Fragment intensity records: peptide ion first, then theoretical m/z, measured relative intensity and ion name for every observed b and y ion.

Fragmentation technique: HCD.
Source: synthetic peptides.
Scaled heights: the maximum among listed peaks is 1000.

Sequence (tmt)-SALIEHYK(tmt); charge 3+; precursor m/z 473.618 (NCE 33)
#1 317.202 (20) [b1]
#2 338.703 (620) [y3++]
#3 376.276 (650) [y1]
#4 388.239 (150) [b2]
#5 403.224 (110) [y4++]
#6 440.758 (370) [b6++]
#7 459.766 (30) [y5++]
#8 501.323 (630) [b3]
#9 516.308 (10) [y6++]
#10 522.290 (40) [b7++]
#11 539.339 (1000) [y2]
#12 614.407 (350) [b4]
#13 676.398 (190) [y3]
#14 743.450 (570) [b5]
#15 805.441 (70) [y4]

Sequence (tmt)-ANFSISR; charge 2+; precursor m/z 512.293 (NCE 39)
#1 175.119 (770) [y1]
#2 262.151 (90) [y2]
#3 301.207 (200) [b1]
#4 375.235 (60) [y3]
#5 415.250 (330) [b2]
#6 462.267 (80) [y4]
#7 562.319 (490) [b3]
#8 609.336 (100) [y5]
#9 649.351 (1000) [b4]
#10 723.378 (230) [y6]
#11 762.435 (320) [b5]
#12 849.467 (210) [b6]

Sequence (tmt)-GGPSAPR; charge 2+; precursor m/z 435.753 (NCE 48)
#1 175.119 (744) [y1]
#2 272.172 (349) [y2]
#3 287.192 (291) [b1]
#4 343.209 (128) [y3]
#5 344.213 (1000) [b2]
#6 441.266 (116) [b3]
#7 527.294 (140) [y5]
#8 528.298 (896) [b4]
#9 584.315 (116) [y6]
#10 599.335 (151) [b5]

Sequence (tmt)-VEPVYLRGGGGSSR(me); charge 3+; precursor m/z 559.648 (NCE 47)
#1 189.135 (550) [y1]
#2 276.167 (70) [y2]
#3 329.239 (440) [b1]
#4 363.199 (30) [y3]
#5 374.196 (40) [y8++]
#6 420.220 (40) [y4]
#7 430.738 (30) [y9++]
#8 458.281 (1000) [b2]
#9 477.242 (60) [y5]
#10 512.270 (30) [y10++]
#11 534.263 (120) [y6]
#12 555.334 (290) [b3]
#13 561.804 (20) [y11++]
#14 591.284 (510) [y7]
#15 610.331 (260) [y12++]
#16 654.402 (370) [b4]
#17 657.872 (20) [b11++]
#18 674.852 (30) [y13++]
#19 701.388 (10) [b12++]
#20 817.466 (100) [b5]
#21 930.550 (20) [b6]

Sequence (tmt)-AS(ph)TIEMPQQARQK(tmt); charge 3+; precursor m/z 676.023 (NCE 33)
#1 301.207 (410) [b1]
#2 330.721 (20) [y3++]
#3 366.240 (40) [y4++]
#4 376.276 (210) [y1]
#5 430.269 (60) [y5++]
#6 468.206 (190) [b2]
#7 494.298 (20) [y6++]
#8 504.334 (170) [y2]
#9 542.825 (500) [y7++]
#10 569.253 (30) [b3]
#11 608.345 (1000) [y8++]
#12 660.435 (10) [y3]
#13 672.866 (390) [y9++]
#14 682.337 (60) [b4]
#15 729.408 (220) [y10++]
#16 761.868 (20) [b11++]
#17 779.932 (570) [y11++]
#18 811.380 (160) [b5]
#19 825.897 (10) [b12++]
#20 942.421 (110) [b6]
#21 987.590 (10) [y6]
#22 1084.642 (60) [y7]
#23 1215.683 (10) [y8]

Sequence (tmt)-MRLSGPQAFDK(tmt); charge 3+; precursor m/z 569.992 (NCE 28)
#1 259.160 (110) [b2++]
#2 315.702 (30) [b3++]
#3 319.689 (100) [y3++]
#4 355.208 (20) [y4++]
#5 359.218 (100) [b4++]
#6 361.211 (30) [b1]
#7 376.276 (1000) [y1]
#8 387.728 (180) [b5++]
#9 436.255 (200) [b6++]
#10 467.763 (130) [y6++]
#11 491.303 (560) [y2]
#12 500.284 (760) [b7++]
#13 517.312 (20) [b2]
#14 535.803 (630) [b8++]
#15 609.337 (220) [b9++]
#16 638.371 (430) [y3]
#17 666.850 (580) [b10++]
#18 674.383 (30) [y10++]
#19 709.408 (270) [y4]
#20 774.449 (40) [b5]
#21 837.467 (40) [y5]
#22 934.520 (30) [y6]
#23 999.561 (20) [b7]
#24 1070.598 (20) [b8]

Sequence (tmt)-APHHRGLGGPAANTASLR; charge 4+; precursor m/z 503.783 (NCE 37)
#1 175.119 (110) [y1]
#2 288.203 (30) [y2]
#3 301.207 (80) [b1]
#4 352.540 (30) [b8+++]
#5 371.547 (130) [b9+++]
#6 375.235 (150) [y3]
#7 427.577 (50) [b11+++]
#8 446.272 (210) [y4]
#9 528.307 (40) [b8++]
#10 535.319 (30) [b3]
#11 547.320 (140) [y5]
#12 556.817 (1000) [b9++]
#13 605.344 (60) [b10++]
#14 640.862 (310) [b11++]
#15 661.363 (150) [y6]
#16 676.381 (140) [b12++]
#17 732.400 (60) [y7]
#18 733.402 (70) [b13++]
#19 803.437 (30) [y8]

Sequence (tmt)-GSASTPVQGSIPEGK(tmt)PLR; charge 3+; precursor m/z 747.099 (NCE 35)
#1 175.119 (95) [y1]
#2 287.192 (32) [b1]
#3 374.224 (63) [b2]
#4 385.256 (95) [y3]
#5 400.271 (143) [y5++]
#6 445.261 (111) [b3]
#7 513.319 (397) [y7++]
#8 532.293 (175) [b4]
#9 569.861 (48) [y8++]
#10 613.377 (48) [y9++]
#11 633.341 (746) [b5]
#12 641.888 (48) [y10++]
#13 705.917 (79) [y11++]
#14 799.535 (159) [y5]
#15 803.978 (127) [y13++]
#16 829.462 (333) [b7]
#17 854.501 (32) [y14++]
#18 898.017 (16) [y15++]
#19 928.020 (32) [b15++]
#20 928.578 (48) [y6]
#21 957.520 (63) [b8]
#22 1014.542 (48) [b9]
#23 1025.630 (1000) [y7]
#24 1033.088 (63) [b17++]
#25 1101.574 (159) [b10]
#26 1138.715 (79) [y8]
#27 1214.658 (63) [b11]
#28 1225.747 (63) [y9]
#29 1282.768 (222) [y10]
#30 1410.827 (127) [y11]
#31 1440.753 (32) [b13]
#32 1509.895 (32) [y12]
#33 1606.948 (95) [y13]

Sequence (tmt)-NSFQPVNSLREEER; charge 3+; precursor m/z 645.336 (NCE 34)
#1 175.119 (1000) [y1]
#2 304.162 (320) [y2]
#3 344.213 (140) [b1]
#4 359.678 (10) [y5++]
#5 416.220 (40) [y6++]
#6 431.245 (260) [b2]
#7 433.204 (90) [y3]
#8 459.736 (40) [y7++]
#9 562.247 (90) [y4]
#10 578.314 (340) [b3]
#11 614.818 (160) [y10++]
#12 678.847 (40) [y11++]
#13 686.880 (60) [b10++]
#14 706.372 (550) [b4]
#15 751.402 (50) [b11++]
#16 752.381 (70) [y12++]
#17 795.897 (130) [y13++]
#18 815.923 (210) [b12++]
#19 880.444 (460) [b13++]
#20 1032.507 (20) [y8]

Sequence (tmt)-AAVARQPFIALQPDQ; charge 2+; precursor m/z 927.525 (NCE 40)
#1 147.076 (620) [y1]
#2 262.103 (1000) [y2]
#3 301.207 (490) [b1]
#4 359.156 (760) [y3]
#5 372.244 (540) [b2]
#6 462.285 (80) [b7++]
#7 471.313 (500) [b3]
#8 535.819 (430) [b8++]
#9 542.350 (290) [b4]
#10 592.361 (470) [b9++]
#11 627.880 (540) [b10++]
#12 684.422 (140) [b11++]
#13 698.451 (210) [b5]
#14 748.451 (70) [b12++]
#15 826.510 (50) [b6]
#16 1070.631 (70) [b8]
#17 1183.715 (70) [b9]
#18 1254.752 (100) [b10]
#19 1367.836 (50) [b11]
#20 1495.895 (20) [b12]
#21 1553.844 (20) [y14]